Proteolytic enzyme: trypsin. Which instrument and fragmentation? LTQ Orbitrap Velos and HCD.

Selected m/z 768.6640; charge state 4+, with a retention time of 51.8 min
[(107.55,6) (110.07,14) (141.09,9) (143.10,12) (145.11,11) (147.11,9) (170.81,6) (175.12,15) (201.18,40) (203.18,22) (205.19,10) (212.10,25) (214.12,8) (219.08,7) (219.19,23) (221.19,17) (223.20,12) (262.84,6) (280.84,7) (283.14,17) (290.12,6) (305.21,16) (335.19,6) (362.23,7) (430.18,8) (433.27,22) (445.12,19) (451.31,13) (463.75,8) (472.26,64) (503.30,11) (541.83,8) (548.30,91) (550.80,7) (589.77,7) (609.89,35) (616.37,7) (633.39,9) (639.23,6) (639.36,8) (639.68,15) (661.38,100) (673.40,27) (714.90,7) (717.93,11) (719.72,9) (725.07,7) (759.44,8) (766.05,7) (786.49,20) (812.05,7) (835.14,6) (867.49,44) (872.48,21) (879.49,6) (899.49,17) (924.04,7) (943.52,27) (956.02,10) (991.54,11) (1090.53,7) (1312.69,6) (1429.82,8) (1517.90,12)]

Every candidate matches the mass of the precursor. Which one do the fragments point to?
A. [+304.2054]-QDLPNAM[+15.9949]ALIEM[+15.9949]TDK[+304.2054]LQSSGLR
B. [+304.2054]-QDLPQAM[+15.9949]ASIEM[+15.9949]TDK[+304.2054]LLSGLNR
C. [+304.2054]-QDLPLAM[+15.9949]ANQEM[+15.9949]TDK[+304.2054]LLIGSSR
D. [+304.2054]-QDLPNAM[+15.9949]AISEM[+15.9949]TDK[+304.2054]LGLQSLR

D, sequence [+304.2054]-QDLPNAM[+15.9949]AISEM[+15.9949]TDK[+304.2054]LGLQSLR.

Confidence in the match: secure, 99%
Assigned peaks: 175.12 (y1); 212.10 (internal-PN); 219.08 (internal-AM[+15.9949]); 283.14 (internal-PNA); 305.21 (whole tag); 430.18 (internal-PNAM[+15.9949]); 433.27 (b1); 503.30 (y4); 548.30 (b2); 609.89 (y8^2); 616.37 (y5); 633.39 (a3); 661.38 (b3); 673.40 (y6); 717.93 (y10^2); 786.49 (y7); 867.49 (y13-CH4SO^2); 872.48 (b5); 899.49 (y13^2); 943.52 (b6); 956.02 (y14^2); 991.54 (y15^2); 1090.53 (b7); 1517.90 (y11-CH4SO)